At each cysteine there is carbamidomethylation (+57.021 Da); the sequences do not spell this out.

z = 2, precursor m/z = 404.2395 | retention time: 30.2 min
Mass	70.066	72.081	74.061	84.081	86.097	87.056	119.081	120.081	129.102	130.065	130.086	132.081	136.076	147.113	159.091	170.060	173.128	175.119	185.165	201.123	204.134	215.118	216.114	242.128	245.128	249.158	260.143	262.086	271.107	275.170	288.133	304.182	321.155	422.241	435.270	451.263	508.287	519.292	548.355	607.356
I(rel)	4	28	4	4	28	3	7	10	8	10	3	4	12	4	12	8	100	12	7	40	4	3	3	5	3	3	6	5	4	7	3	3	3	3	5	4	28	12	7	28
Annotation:
173.128 → a2
201.123 → b2
607.356 → y5
508.287 → y4
86.097 → Imm-L/I
72.081 → Imm-V
175.119 → y1
136.076 → Imm-Y
451.263 → y3
321.155 → y2-NH3
304.182 → y5²⁺
Matches:
* SLVGLYR [0.90]
Mods: none; Chemical formula: C37H62N10O10; Mass error: -0.7 ppm; Matched intensity: 64%; Bond coverage: 4 of 6; Protein: 26S proteasome non-ATPase regulatory subunit 1 (PSYICH_LOCUS12569, A0A9P0D726); Protein positions: 200-206; Observed mass: 806.464 Da; Stretches of unproven order: S1-L2, L5-Y6

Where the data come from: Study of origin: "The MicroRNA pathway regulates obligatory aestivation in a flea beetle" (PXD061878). Organism(s): Psylliodes chrysocephalus. Sample conditions: material: whole body, adult females (pool of 4). Digestion protease: trypsin. The instrument in this experiment was Q Exactive; ions were fragmented by HCD.